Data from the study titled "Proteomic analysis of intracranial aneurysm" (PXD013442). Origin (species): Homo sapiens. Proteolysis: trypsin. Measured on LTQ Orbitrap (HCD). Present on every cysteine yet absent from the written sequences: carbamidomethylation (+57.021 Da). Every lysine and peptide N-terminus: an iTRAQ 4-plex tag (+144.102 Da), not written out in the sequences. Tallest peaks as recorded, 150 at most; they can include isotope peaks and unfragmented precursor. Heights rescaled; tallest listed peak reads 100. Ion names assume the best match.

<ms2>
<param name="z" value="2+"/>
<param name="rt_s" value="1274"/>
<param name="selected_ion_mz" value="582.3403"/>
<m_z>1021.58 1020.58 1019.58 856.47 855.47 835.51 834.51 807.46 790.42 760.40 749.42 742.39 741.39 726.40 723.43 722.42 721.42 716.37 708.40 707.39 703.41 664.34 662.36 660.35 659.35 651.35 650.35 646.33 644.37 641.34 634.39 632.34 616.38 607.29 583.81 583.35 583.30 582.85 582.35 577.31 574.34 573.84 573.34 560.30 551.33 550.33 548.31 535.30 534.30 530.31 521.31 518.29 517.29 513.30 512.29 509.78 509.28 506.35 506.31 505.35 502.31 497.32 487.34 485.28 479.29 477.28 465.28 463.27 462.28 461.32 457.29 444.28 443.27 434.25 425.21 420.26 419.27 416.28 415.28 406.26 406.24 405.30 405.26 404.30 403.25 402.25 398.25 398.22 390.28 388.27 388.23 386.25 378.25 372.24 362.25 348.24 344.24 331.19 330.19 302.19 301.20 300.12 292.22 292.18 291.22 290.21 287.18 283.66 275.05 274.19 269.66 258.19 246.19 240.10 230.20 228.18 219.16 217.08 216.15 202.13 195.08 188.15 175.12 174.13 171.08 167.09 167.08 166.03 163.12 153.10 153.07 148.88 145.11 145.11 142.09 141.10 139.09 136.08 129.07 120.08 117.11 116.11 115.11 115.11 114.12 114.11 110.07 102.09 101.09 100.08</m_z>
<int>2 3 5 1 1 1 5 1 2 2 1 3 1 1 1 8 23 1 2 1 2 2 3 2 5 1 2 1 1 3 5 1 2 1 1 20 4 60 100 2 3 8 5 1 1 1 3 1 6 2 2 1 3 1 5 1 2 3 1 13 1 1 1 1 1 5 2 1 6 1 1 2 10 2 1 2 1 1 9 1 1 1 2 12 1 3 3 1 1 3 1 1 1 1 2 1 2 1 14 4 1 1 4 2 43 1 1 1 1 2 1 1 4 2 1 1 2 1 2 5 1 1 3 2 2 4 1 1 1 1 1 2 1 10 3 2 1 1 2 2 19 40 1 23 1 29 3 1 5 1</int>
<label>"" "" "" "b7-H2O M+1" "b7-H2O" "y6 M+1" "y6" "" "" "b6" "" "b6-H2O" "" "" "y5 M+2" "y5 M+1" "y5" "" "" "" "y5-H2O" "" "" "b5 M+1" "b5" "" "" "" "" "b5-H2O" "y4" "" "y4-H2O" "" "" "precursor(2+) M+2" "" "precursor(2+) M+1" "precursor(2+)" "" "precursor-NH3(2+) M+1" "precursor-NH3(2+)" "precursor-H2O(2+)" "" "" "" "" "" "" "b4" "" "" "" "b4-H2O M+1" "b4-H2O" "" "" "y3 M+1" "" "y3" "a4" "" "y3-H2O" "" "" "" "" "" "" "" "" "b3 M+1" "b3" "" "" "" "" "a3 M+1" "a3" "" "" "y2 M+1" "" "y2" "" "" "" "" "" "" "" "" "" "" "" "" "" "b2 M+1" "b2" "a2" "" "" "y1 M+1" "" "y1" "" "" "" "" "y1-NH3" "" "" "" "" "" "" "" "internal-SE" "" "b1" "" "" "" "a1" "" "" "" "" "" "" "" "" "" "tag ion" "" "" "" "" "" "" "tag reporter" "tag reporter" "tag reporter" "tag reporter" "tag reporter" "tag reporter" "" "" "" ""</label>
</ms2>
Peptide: GQISETLK (90%)
Monoisotopic mass: 1162.6801 Da | Error: -12.1 ppm | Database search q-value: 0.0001 | Protein: Hexokinase-1 (HK1, P19367) | Residues: 770-777 | Measured neutral mass: 1162.666 Da | Residues whose order the peaks leave open: none